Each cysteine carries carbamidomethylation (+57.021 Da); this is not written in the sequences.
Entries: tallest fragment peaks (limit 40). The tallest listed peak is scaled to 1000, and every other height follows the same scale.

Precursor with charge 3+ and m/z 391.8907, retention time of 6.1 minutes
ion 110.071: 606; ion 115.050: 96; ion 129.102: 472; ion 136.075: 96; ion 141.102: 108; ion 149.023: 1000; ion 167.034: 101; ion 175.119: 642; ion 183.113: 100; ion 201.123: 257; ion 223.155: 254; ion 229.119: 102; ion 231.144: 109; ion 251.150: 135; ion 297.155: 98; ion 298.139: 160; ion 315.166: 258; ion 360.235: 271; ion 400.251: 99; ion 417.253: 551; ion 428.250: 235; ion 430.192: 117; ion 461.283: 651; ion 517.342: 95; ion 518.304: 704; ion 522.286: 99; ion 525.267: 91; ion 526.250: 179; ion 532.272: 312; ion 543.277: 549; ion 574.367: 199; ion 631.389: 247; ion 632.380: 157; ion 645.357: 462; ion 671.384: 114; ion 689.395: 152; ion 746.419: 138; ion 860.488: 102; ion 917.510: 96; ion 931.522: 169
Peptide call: KADIDLTK[GG]R [secure, 99%]
Calculated mass: 1172.6513 Da
Error: -0.9 ppm
Backbone bonds with an ion: 6 of 8
Precursor neutral mass: 1172.650 Da
Order not fixed by the main ion series: K1-D3
Peak labels:
175.119 → y1
183.113 → b2-NH3
297.155 → b3-H2O
298.139 → b3-NH3
315.166 → b3
417.253 → y2
428.250 → b4
518.304 → y3
525.267 → b5-H2O
526.250 → b5-NH3
543.277 → b5
631.389 → y4
746.419 → y5

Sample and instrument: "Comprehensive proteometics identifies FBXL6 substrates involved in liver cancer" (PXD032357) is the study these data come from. organism=Mus musculus. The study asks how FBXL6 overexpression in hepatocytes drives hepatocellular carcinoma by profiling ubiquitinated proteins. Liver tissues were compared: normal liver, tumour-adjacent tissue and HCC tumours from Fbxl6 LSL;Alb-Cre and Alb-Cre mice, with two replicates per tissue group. Sample conditions: material: liver tissue; health: tumour-adjacent tissue. Cleaved with trypsin. Instrument: Orbitrap Fusion; fragmentation: HCD.